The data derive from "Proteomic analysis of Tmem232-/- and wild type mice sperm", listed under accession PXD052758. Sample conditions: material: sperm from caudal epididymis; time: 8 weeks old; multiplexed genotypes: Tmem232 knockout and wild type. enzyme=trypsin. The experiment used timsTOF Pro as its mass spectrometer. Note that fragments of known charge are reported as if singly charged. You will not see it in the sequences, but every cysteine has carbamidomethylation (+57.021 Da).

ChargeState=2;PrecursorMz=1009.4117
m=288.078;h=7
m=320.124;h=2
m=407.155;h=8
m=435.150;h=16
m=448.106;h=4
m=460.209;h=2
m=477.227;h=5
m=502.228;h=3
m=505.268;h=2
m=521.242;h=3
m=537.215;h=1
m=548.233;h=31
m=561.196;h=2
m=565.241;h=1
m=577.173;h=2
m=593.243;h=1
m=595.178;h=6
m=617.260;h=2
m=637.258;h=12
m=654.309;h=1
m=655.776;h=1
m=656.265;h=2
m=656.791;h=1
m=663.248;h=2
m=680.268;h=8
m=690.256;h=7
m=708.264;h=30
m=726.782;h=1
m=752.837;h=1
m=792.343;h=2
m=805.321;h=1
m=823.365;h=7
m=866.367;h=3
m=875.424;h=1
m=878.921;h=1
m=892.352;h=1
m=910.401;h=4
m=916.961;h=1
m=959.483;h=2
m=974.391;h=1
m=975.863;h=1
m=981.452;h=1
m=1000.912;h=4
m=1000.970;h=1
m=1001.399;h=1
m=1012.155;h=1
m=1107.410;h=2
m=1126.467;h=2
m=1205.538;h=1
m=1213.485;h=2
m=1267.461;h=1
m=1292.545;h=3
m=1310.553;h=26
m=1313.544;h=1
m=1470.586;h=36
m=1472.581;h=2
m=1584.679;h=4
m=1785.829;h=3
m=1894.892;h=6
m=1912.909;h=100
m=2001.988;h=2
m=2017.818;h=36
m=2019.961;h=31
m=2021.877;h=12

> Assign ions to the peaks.
288.078 is b3, 320.124 is int(GDF), 407.155 is a4, 435.150 is b4, 460.209 is y5-NH3, 477.227 is y5, 548.233 is b5, 637.258 is y6, 655.776 is y13++, 680.268 is a6, 690.256 is b6-H2O, 708.264 is b6, 726.782 is y14-H2O++, 792.343 is y15++, 805.321 is b7, 823.365 is y8, 892.352 is b8, 910.401 is y9, 1000.912 is prec-NH3++, 1126.467 is y11, 1213.485 is y12, 1292.545 is y13-H2O, 1310.553 is y13, 1470.586 is y14, 2017.818 is prec

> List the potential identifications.
DGDFICPSDTSSVCGTDGK
Posterior probability: 99%

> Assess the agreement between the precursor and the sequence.
Error in ppm: +2.4 (calculated m/z 1009.4093).

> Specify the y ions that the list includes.
y5, y6, y8, y9, y11, y12, y13, y14 and y15.

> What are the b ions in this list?
b3, b4, b5, b6, b7 and b8.